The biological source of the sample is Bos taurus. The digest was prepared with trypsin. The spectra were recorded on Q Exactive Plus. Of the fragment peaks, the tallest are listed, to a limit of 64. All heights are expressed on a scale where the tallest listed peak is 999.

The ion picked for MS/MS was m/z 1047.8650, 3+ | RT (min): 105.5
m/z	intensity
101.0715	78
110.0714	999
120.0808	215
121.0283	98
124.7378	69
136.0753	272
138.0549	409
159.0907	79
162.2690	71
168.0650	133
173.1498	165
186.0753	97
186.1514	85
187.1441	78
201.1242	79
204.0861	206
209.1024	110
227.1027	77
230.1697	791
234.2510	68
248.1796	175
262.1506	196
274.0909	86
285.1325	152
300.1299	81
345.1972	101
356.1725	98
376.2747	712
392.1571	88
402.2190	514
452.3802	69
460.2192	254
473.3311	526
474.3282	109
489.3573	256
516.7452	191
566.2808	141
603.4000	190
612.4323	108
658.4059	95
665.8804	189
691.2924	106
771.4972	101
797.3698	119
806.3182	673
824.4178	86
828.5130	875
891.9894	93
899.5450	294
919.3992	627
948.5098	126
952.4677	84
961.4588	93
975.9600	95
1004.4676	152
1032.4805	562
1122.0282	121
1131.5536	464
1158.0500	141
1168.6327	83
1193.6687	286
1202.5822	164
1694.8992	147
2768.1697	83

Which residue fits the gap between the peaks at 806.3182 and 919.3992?
Between the peaks lies a gap of 113.0810, matching leucine or isoleucine (L/I), for which the residue mass is 113.0841.

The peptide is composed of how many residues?
The peptide is 23 residues long.

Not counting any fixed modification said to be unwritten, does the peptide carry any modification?
Yes, it carries a TMT 6/10/11-plex tag on the N-terminus, carbamidomethylation on C4 and a TMT 6/10/11-plex tag on K23.

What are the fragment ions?
ion	m/z
y1	376.2747
y2	489.3573
y3	603.4000
y5	828.5130
y6	899.5450
y8	1193.6687
y9(2+)	665.8804
y18(2+)	1168.6327
b1	345.1972
b2	460.2192
b4	691.2924
b5	806.3182
b6	919.3992
b7	1032.4805
b8	1131.5536
b9	1202.5822
b17(2+)	1122.0282
y12-NH3	1694.8992
internal AH	209.1024
internal HF	285.1325
internal ANN	300.1299
internal FAH	356.1725
internal NNY	392.1571
Imm-Q	101.0715
Imm-H	110.0714
Imm-F	120.0808
Imm-Y	136.0753
whole tag	230.1697

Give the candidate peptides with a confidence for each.
(+229.16)-DDAC(+57.02)DLLVANNYFAHFFAPQNLK(+229.16) (confidence 99%)